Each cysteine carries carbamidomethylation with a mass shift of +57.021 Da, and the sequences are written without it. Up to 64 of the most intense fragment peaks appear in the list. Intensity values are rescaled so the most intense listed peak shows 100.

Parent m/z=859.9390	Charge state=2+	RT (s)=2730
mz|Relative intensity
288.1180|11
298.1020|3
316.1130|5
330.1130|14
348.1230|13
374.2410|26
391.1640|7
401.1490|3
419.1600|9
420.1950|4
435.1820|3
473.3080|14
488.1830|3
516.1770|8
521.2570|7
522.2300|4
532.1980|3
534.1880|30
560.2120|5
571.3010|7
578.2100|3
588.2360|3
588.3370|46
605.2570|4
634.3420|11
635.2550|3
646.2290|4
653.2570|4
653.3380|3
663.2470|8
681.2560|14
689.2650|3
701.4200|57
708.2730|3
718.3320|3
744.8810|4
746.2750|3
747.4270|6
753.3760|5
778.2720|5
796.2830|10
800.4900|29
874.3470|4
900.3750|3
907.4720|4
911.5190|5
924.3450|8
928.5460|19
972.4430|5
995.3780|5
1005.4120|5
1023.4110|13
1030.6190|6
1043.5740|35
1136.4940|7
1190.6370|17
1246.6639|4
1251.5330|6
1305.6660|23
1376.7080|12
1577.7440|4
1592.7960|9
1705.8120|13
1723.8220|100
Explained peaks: y_5 at 521.2570; y_6 +L at 634.3420; y_7 +L at 747.4270; y_10 +GLL at 1030.6190; b_5 at 560.2120; b_6 +E at 689.2650; b_7 +G at 746.2750; b_9 +LL at 972.4430
Ranking:
  LDEDSEGLLLLTTDGK: high, 90%
Mods: none
Formula: C73H123N17O30
Share of listed intensity explained: 6%
Bonds covered: 6 of 15
Observed mass: 1717.863 Da
Likely also present: DATGNLDETVIEQIAK (2+, m/z 858.94): b_3 at 288.1180; y_5 at 588.3370; y_6 at 701.4200; y_7 at 800.4900

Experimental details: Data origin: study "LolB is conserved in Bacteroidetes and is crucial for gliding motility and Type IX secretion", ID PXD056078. organism=Flavobacterium johnsoniae. Proteins were cut into peptides with trypsin. Instrument for these spectra: timsTOF Pro.